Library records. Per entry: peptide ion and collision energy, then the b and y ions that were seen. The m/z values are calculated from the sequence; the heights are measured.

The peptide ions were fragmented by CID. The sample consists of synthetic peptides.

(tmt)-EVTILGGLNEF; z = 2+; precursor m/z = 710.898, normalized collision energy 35
409.172 (20) y3
458.281 (13) b2
522.256 (13) y4
559.329 (7) b3
579.277 (20) y5
636.299 (60) y6
672.413 (67) b4
749.383 (53) y7
785.497 (100) b5
842.518 (27) b6
862.467 (7) y8
899.540 (27) b7
963.515 (13) y9
1012.624 (73) b8
1126.667 (20) b9

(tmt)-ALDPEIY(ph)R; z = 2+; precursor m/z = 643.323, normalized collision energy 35
301.207 (3) b1
414.291 (3) b2
529.318 (100) b3
531.233 (8) y3
755.414 (6) b5
757.328 (99) y5
868.498 (3) b6
872.355 (2) y6
985.439 (2) y7
1111.527 (1) b7

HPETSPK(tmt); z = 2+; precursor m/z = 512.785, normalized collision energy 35
235.119 (77) b2
325.151 (1) b6++
331.208 (2) y4++
364.162 (7) b3
376.276 (15) y1
444.255 (93) y6++
465.209 (13) b4
473.328 (35) y2
552.241 (5) b5
560.361 (9) y3
649.294 (2) b6
661.408 (33) y4
790.451 (100) y5
887.504 (7) y6

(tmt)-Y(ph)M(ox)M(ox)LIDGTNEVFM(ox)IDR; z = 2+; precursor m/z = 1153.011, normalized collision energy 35
403.230 (2) y3
473.200 (4) b1
550.265 (2) y4
620.235 (3) b2
697.334 (6) y5
713.338 (4) y12++
767.271 (2) b3
796.402 (6) y6
843.397 (4) y14++
880.355 (4) b4
925.445 (5) y7
993.439 (13) b5
1039.488 (18) y8
1108.466 (87) b6
1140.535 (1) y9
1165.487 (1) b7
1197.557 (100) y10
1312.584 (12) y11
1380.578 (3) b9
1425.668 (4) y12
1509.620 (3) b10
1538.752 (3) y13
1608.689 (6) b11
1685.787 (1) y14
1755.757 (3) b12
1832.823 (2) y15
1902.793 (1) b13

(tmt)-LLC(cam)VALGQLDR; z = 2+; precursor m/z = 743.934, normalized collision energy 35
290.146 (3) y2
343.254 (52) b1
351.201 (1) y6++
386.719 (10) y7++
403.230 (5) y3
456.338 (46) b2
531.289 (4) y4
588.310 (47) y5
616.369 (38) b3
701.394 (42) y6
715.437 (70) b4
772.431 (39) y7
786.474 (73) b5
871.500 (39) y8
899.559 (53) b6
956.580 (14) b7
1031.530 (76) y9
1084.639 (25) b8
1144.614 (100) y10
1197.723 (19) b9
1312.750 (97) b10

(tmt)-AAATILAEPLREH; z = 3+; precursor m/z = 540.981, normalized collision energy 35
156.077 (1) y1
326.182 (31) y5++
372.244 (2) b2
390.704 (2) y6++
426.222 (9) y7++
441.220 (4) y3
443.282 (5) b3
482.764 (16) y8++
544.329 (6) b4
554.305 (5) y4
651.357 (100) y5
657.413 (76) b5
668.911 (7) b11++
733.432 (44) b12++
770.497 (22) b6
780.400 (25) y6
841.534 (8) b7
851.437 (28) y7
964.521 (4) y8
970.577 (8) b8